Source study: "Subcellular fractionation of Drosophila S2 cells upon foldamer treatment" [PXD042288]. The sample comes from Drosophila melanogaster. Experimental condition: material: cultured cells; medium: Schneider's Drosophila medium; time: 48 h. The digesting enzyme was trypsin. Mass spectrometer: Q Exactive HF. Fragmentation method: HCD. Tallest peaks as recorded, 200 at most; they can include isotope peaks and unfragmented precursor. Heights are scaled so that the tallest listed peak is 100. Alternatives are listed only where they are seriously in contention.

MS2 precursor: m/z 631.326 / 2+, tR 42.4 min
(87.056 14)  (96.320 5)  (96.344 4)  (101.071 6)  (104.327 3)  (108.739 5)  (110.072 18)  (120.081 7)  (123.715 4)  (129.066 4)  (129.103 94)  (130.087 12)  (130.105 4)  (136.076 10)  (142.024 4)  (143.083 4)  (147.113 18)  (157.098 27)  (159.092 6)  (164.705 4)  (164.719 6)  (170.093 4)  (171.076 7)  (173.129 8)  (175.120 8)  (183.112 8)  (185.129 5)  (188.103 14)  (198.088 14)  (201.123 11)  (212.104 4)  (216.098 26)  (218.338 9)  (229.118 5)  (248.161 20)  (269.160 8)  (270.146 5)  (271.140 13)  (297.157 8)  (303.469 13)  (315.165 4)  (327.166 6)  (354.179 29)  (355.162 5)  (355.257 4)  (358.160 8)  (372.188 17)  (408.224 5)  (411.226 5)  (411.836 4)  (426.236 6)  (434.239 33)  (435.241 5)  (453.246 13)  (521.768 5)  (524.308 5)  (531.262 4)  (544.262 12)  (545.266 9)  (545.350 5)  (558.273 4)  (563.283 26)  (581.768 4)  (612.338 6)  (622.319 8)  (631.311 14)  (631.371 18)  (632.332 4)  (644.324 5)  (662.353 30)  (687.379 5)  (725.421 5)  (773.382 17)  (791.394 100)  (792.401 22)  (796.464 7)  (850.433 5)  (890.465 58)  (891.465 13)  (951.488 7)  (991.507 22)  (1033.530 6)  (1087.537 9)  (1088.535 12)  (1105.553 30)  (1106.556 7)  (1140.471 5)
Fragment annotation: y1 +K 147.113, y2 +T 248.161, y3 +W 434.239, y4 +E 563.283, y5 +V 662.353, y6 +E 791.394, y7 +V 890.465, y8 +T 991.507, y9 +N 1105.553, b2 +GV 157.098, b3 +N 271.140, b4 +T 372.188, y1-17 130.087, y6-18 773.382, y9-18 1087.537, y9-17 1088.535, b4-18 354.179, b4-17 355.162, b5-18 453.246, a2 129.103, precursor-18(2+) 622.319, int. TV-28 173.129, int. TV-18 183.112, int. NT-28 188.103, int. NT-18 198.088, int. TV 201.123, int. NT 216.098, int. VE 229.118, int. VNT-18 297.157, int. VNT 315.165, int. EVE 358.160, immonium N 87.056, immonium W 159.092, a2+i 130.105, y3+i 435.241, y6+i 792.401, y7+i 891.465, y9+i 1106.556
Matches: {"GVNTVEVEWTK": "firm"}
Calculated monoisotopic mass: 1260.6350 Da; Share of listed intensity explained: 71%; Backbone bonds with an ion: 9 of 10; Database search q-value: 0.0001; Order taken from the database: G1-V2